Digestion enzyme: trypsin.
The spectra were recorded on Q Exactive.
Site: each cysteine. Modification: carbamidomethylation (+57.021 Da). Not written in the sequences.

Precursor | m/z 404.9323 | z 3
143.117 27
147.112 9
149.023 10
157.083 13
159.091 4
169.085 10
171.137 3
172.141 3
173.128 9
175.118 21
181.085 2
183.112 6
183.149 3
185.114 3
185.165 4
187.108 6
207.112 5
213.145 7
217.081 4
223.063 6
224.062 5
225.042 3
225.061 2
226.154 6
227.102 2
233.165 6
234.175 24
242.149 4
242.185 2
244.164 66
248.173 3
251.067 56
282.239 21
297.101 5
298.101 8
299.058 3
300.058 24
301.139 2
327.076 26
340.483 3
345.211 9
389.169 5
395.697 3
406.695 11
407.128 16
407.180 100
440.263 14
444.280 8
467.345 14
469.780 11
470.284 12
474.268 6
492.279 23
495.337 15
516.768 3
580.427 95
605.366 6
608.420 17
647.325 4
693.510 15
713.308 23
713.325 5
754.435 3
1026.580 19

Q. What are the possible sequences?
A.
#1 RKPLIIFTPK 99%

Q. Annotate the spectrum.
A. 147.112 -> y1, 244.164 -> y2, 345.211 -> y3, 492.279 -> y4, 605.366 -> y5, 495.337 -> b4, 248.173 -> b4²⁺, 608.420 -> b5, 226.154 -> y2-H2O, 474.268 -> y4-H2O, 467.345 -> a4, 580.427 -> a5

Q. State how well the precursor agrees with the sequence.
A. -0.3 ppm, based on a calculated m/z of 404.9324.

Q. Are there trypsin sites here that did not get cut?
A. 1, on the C-terminal side of R1.

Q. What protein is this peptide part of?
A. 2-oxoglutarate dehydrogenase-like, mitochondrial (OGDHL, Q9ULD0), residues 837 to 846; number of other genes with the same peptide: 1.